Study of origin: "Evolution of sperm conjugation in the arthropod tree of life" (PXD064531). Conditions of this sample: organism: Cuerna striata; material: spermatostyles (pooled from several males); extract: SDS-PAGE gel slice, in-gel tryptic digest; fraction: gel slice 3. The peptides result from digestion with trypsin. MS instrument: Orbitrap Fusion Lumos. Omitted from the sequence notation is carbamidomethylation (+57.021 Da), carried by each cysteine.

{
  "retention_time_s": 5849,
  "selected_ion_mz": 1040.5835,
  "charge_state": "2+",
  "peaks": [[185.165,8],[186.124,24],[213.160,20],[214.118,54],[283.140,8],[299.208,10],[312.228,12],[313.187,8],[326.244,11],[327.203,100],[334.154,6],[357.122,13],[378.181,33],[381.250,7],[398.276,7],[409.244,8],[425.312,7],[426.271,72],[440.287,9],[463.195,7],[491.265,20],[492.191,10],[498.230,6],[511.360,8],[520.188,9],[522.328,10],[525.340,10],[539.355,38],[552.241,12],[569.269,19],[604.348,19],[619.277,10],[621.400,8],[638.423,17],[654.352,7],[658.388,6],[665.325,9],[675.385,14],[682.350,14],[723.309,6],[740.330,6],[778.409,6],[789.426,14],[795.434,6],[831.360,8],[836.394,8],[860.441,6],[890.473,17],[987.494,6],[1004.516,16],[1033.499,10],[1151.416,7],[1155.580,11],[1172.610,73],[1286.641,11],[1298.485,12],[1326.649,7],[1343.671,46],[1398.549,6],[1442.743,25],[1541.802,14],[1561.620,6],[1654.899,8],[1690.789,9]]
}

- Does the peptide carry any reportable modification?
  Modifications to report: none.

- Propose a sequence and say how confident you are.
  * NVLVLVVGNPANTNALICAK: very high

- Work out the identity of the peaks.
  378.181 [y3] | 491.265 [y4] | 604.348 [y5] | 675.385 [y6] | 789.426 [y7] | 890.473 [y8] | 1004.516 [y9] | 1172.610 [y11] | 1286.641 [y12] | 1343.671 [y13] | 1442.743 [y14] | 1541.802 [y15] | 1654.899 [y16] | 214.118 [b2] | 327.203 [b3] | 426.271 [b4] | 539.355 [b5] | 638.423 [b6] | 987.494 [y9-NH3] | 1155.580 [y11-NH3] | 1326.649 [y13-NH3] | 409.244 [b4-NH3] | 522.328 [b5-NH3] | 621.400 [b6-NH3] | 186.124 [a2] | 299.208 [a3] | 398.276 [a4] | 511.360 [a5] | 185.165 [int. VL-CO] | 213.160 [int. VL] | 283.140 [int. NPA] | 312.228 [int. VLV] | 326.244 [int. LVL] | 425.312 [int. VLVL] | 498.230 [int. PANTN] | 569.269 [int. PANTNA]

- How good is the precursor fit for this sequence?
  Calculated m/z: 1040.5828; error: +0.7 ppm.

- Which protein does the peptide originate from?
  Malate dehydrogenase (g.25385, A0A1B6GDQ8, Cuerna arida), residues 123 to 142.